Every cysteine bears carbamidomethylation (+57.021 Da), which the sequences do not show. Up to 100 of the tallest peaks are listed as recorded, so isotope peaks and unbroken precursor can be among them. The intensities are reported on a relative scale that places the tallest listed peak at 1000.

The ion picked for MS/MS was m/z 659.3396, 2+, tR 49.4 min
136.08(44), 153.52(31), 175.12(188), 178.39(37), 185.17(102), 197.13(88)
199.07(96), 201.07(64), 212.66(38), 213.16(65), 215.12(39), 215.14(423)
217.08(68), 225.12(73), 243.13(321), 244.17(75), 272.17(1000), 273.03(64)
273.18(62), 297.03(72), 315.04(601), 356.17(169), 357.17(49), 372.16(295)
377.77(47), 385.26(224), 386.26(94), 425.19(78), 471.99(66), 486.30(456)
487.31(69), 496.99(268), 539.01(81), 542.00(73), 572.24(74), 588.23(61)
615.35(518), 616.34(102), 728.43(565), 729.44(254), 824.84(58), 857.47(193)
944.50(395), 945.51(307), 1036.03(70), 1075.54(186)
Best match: Q(deam)LMSELETLPR
Chance of being right: 0.99
Modifications: deamidation on Q1 | Molecular formula: C56H96N14O20S | Monoisotopic mass: 1316.6646 Da | Intensity explained: 66% | Backbone bonds with an ion: 9 of 10 | Protein: Coiled-coil domain-containing protein 22 (CCDC22, O60826) | Protein positions: 476-486
Assignments: y1 at 175.12, internal SE-H2O at 199.07, a2 at 215.14, internal SE at 217.08, b2-H2O at 225.12, b2 at 243.13, y2 at 272.17, y2 M+1 at 273.18, b3-H2O at 356.17, b3-H2O M+1 at 357.17, y3 at 385.26, y3 M+1 at 386.26, y4 at 486.30, y4 M+1 at 487.31, b5-H2O at 572.24, y5 at 615.35, y6 at 728.43, y6 M+1 at 729.44, y7 at 857.47, y8 at 944.50, y9 at 1075.54

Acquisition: Taxonomy: Homo sapiens. Digestion enzyme: trypsin. The technique used to fragment the peptides was HCD.